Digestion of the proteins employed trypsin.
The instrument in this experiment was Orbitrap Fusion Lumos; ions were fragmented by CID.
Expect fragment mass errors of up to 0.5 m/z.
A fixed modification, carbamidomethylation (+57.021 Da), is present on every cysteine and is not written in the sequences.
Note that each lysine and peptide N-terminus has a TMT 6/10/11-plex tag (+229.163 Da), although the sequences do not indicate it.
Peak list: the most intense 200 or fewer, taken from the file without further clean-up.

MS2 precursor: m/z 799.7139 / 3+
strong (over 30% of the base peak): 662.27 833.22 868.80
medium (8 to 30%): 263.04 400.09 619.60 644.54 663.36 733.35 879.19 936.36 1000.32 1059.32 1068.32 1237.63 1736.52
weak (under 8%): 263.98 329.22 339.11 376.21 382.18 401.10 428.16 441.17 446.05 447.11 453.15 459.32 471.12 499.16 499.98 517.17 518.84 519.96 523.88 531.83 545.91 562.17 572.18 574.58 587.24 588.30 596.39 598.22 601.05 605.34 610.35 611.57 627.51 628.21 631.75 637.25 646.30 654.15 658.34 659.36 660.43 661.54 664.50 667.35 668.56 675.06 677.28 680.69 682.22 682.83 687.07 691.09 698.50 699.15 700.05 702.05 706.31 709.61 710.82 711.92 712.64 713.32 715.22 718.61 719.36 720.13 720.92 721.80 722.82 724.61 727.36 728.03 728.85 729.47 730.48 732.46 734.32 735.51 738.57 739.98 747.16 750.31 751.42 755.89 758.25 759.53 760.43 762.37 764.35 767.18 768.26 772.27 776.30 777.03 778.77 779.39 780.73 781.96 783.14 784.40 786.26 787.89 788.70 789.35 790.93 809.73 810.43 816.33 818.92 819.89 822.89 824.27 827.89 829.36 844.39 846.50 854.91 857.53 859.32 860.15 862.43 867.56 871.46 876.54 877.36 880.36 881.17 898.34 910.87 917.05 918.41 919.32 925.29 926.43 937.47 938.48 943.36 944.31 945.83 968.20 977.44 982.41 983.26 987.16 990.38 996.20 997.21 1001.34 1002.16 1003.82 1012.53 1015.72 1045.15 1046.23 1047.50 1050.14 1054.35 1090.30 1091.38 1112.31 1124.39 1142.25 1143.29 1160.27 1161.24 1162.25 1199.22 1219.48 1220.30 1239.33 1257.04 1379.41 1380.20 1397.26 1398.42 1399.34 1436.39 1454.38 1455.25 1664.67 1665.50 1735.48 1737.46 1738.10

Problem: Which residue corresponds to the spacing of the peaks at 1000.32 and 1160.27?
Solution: The residue matching the gap of 159.95 is cysteine (C) with carbamidomethylation, residue mass 160.03.

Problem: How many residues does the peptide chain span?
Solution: It has 21 residues.

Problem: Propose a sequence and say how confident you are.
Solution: VEEYEGPGFCGPLAPGTGSPF
Estimated probability: 99%

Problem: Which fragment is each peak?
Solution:
mz,ion
263.04,y2
587.24,b3
588.30,b3 iso1
619.60,b9^2+
662.27,y7
663.36,y7 iso1
699.15,b10^2+
733.35,y8
734.32,y8 iso1
750.31,b4
776.30,b12^2+
833.22,b13^2+
859.32,b14-18^2+
868.80,b14^2+
879.19,b5
880.36,b5 iso1
936.36,b6
937.47,b6 iso1
943.36,y10
944.31,y10 iso1
1000.32,y11
1001.34,y11 iso1
1059.32,b19-18^2+ or b19-17^2+
1068.32,b19^2+
1090.30,b8
1091.38,b8 iso1
1160.27,y12
1161.24,y12 iso1
1237.63,b9
1454.38,b11
1455.25,b11 iso1

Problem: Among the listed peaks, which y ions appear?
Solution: y2, y7, y8, y10, y11 and y12.